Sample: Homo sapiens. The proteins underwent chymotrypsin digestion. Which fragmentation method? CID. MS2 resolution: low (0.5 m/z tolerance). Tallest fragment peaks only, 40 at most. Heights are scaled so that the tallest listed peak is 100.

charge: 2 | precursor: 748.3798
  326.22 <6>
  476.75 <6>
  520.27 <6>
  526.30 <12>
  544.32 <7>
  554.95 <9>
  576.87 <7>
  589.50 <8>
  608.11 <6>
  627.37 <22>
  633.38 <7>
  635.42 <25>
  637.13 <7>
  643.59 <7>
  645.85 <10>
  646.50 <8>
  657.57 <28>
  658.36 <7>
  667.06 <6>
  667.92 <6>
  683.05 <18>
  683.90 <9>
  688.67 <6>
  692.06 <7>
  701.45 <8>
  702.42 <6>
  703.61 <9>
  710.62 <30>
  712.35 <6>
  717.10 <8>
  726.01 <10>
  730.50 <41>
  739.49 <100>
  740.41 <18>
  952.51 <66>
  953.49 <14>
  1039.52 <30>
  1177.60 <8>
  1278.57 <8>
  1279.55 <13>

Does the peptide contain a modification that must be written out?
Nope.

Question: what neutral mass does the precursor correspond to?
1494.745 Da, i.e. (m/z − 1.00728) × 2.

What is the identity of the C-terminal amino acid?
Residue: histidine (H).

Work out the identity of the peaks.
952.51 is y9; 476.75 is y9^2+; 1039.52 is y10 +S; 520.27 is y10^2+; 627.37 is y12^2+ +TL; 544.32 is b5; 326.22 is b3-H2O; 526.30 is b5-H2O; 739.49 is prec-H2O^2+; 953.49 is y9 13C

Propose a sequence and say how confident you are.
1) ELTLSPDGTRVGNH, 99%